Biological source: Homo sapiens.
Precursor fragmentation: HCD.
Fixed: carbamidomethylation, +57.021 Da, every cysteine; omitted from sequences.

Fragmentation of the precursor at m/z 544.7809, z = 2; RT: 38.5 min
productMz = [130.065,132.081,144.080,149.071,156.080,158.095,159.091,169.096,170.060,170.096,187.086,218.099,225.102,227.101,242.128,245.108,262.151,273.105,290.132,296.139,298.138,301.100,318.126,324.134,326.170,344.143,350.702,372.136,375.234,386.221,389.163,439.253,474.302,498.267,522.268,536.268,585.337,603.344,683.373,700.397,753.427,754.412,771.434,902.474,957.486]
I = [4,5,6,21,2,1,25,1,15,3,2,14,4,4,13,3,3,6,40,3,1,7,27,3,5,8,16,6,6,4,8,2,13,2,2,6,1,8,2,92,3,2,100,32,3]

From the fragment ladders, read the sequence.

In neutral form, the 2+ precursor at m/z 544.7809 has a mass of 1087.547 Da.

Here is the y series, read from the C-terminus and starting from water plus a proton (19.018):
y2 262.151: +243.133 = a gap consistent with D + K, or R + S
y3 375.234: +113.083 = L/I
y4 474.302: +99.068 = V
y5 603.344: +129.042 = E
y6 700.397: +97.053 = P
y7 771.434: +71.037 = A
y8 902.474: +131.040 = M
How far from the last y ion to MH+? 186.08 = W

From the N-terminus, the b series, with one proton (1.007) as its origin:
b2 318.126: +317.119 = a gap consistent with M + W
b3 389.163: +71.037 = A

That gives WMAPEVL(243.133 Da); these steps do not settle the rest. Any L could be I.

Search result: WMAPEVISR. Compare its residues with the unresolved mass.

SR accounts for the 243.133 gap (calc. 243.133).
The peptide's calculated mass is 1087.548 Da.

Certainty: confident, 99%
Interpreted peaks: 262.151 y2 +SR | 375.234 y3 +I | 474.302 y4 +V | 603.344 y5 +E | 700.397 y6 +P | 350.702 y6^2 | 771.434 y7 +A | 386.221 y7^2 | 902.474 y8 +M | 318.126 b2 +WM | 389.163 b3 +A | 585.337 y5-H2O | 683.373 y6-NH3 | 753.427 y7-H2O | 754.412 y7-NH3 | 290.132 a2 | 536.268 prec-NH3^2 | 169.096 internal-AP | 227.101 internal-PE | 298.138 internal-APE | 326.170 internal-PEV | 439.253 internal-PEVI | 159.091 W immonium